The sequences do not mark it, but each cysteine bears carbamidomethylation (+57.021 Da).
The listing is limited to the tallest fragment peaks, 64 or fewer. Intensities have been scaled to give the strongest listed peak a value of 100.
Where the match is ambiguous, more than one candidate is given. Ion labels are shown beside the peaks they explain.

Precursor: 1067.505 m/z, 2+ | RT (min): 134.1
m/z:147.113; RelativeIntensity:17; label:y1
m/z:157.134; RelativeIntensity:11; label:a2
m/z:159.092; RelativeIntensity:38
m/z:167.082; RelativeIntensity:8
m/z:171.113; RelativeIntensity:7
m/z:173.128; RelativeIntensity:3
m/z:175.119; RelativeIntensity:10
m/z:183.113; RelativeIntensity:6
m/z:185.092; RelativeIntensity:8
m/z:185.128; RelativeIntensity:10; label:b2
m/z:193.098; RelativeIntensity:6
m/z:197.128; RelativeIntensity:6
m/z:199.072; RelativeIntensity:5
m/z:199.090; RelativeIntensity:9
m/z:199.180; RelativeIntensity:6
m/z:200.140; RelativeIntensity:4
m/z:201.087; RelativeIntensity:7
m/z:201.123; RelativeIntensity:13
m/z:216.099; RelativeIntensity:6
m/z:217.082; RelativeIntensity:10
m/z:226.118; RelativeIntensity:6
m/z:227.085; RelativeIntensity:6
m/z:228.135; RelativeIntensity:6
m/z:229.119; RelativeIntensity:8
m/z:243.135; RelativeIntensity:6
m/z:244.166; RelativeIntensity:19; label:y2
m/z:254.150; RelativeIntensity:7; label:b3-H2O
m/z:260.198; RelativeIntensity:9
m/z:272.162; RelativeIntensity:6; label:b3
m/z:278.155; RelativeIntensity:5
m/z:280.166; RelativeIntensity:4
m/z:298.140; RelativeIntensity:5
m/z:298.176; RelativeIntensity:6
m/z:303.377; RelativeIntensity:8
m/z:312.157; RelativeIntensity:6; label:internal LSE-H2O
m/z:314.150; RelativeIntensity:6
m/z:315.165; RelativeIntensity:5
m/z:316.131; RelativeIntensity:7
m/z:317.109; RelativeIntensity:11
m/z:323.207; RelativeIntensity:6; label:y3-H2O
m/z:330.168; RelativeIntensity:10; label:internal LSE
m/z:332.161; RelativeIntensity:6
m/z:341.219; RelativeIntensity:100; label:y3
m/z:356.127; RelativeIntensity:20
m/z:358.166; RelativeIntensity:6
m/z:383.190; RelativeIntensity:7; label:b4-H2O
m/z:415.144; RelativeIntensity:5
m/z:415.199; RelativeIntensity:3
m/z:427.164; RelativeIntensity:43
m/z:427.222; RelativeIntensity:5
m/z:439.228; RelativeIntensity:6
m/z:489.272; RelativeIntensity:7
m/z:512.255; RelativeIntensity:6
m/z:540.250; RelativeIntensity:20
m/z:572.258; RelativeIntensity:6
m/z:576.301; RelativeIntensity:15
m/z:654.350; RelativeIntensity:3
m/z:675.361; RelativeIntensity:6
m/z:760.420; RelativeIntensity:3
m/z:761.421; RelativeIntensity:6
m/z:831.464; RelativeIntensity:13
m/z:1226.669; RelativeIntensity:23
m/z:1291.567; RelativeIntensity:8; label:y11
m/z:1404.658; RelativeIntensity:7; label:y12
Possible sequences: {"ALSESELIDELSEDFDPPK": "90%"}
Mods: none; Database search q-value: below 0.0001; Stretches of unproven order: A1-L2, E4-L7, D9-D16

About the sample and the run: Source organism: Felis catus. Sample details: material: brain tissue; health: healthy. Cleaved with trypsin. Precursors were fragmented using HCD; instrument: Q Exactive HF.